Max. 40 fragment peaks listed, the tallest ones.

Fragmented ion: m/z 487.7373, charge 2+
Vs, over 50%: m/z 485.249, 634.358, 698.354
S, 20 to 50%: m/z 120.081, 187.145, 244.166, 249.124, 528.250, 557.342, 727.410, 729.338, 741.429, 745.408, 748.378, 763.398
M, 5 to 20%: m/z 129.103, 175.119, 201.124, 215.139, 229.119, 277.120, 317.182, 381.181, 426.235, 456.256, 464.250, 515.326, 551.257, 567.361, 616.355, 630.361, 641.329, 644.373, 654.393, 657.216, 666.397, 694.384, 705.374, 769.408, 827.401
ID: FEGIFM[Oxidation]SK
Confidence in the match: 99%
Modified residues: oxidation on M6
Elemental formula: C45H67N9O13S
Precursor error: +2.2 ppm
Cleavages seen: 5 of 7
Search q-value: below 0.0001
Protein match: rRNA 2'-O-methyltransferase fibrillarin (BN1205_095540, B6K8L1)
Protein positions: 76-83
Species: Toxoplasma gondii
Observed mass: 973.460 Da
Order not shown by the fragments: M6-K8
Interpreted peaks: 698.354 is y6, 634.358 is y6-CH4SO, 528.250 is y4, 120.081 is imm. F, 249.124 is a2, 763.398 is y7-CH4SO, 827.401 is y7, 464.250 is y4-CH4SO, 381.181 is y3, 277.120 is b2, 129.103 is y1-H2O, 641.329 is y5, 317.182 is y3-CH4SO

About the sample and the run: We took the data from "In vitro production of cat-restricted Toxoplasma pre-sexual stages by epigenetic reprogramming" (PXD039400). Organisms in this study: Homo sapiens and Toxoplasma gondii RH. Recorded for this sample: strain: RH AP2XII-1 mAID / AP2XI-2 mAID; material: infected human foreskin fibroblast cells; genotype: AP2XII-1 and AP2XI-2 conditional double knockdown (auxin-inducible degron); treatment: indole-3-acetic acid (AP2 depletion); time: 48 h; medium: DMEM with 10% fetal bovine serum. Digestion protease: trypsin. Measurements were performed with Q Exactive HF as the instrument.